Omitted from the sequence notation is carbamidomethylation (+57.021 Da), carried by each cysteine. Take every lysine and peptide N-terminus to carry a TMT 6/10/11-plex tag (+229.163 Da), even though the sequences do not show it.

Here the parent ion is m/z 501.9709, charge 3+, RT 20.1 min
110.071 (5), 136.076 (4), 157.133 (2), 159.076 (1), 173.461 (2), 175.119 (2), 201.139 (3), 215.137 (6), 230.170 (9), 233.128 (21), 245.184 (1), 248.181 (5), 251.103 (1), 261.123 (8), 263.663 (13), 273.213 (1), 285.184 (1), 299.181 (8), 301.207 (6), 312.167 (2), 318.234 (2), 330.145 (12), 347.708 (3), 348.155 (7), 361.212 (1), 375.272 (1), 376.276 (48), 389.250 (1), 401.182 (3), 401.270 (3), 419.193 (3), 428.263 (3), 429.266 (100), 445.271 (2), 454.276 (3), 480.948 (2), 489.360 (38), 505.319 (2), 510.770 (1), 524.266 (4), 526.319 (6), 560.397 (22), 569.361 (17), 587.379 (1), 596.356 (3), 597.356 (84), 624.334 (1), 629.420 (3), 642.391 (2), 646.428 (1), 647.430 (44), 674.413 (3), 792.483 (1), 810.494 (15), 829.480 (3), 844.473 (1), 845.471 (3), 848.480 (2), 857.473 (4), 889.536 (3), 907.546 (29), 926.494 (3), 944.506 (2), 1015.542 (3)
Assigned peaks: 429.266 b2, 597.356 b4, 376.276 y1, 647.430 y4, 489.360 y2, 907.546 y6, 560.397 y3, 233.128 int PY-CO, 569.361 a4, 810.494 y5, 330.145 int PYS-H2O, 230.170 cleaved tag, 261.123 int PY, 348.155 int PYS, 301.207 b1, 526.319 b3, 857.473 b6, 136.076 immonium Y, 926.494 b7-H2O, 1015.542 b8, 454.276 y6(2+), 401.270 a2, 889.536 y6-H2O, 419.193 int APYS, 629.420 y4-H2O, 829.480 a6, 445.271 y6-H2O(2+), 944.506 b7, 273.213 a1, 792.483 y5-H2O, 245.184 y2(2+), 159.076 int SA, 251.103 int YS
Match: AQPAPYSAIK (confidence 99%)
PTMs: only the fixed ones; Theoretical neutral mass: 1502.8863 Da; Precursor error: +3.1 ppm; Matched intensity: 85%; Backbone bonds with an ion: 9 of 9; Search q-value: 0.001; Organism: Homo sapiens; Measured neutral mass: 1502.891 Da; Order not fixed by the main ion series: none

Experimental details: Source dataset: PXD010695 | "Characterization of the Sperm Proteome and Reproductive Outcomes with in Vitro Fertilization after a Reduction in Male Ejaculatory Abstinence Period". The material is from Homo sapiens. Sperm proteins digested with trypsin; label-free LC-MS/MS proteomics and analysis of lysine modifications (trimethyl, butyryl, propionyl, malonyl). Sample details: material: sperm from semen; clinical group: normal. Peptides were generated by digestion with trypsin. Mass spectrometer: Orbitrap Fusion. Fragmentation method: HCD.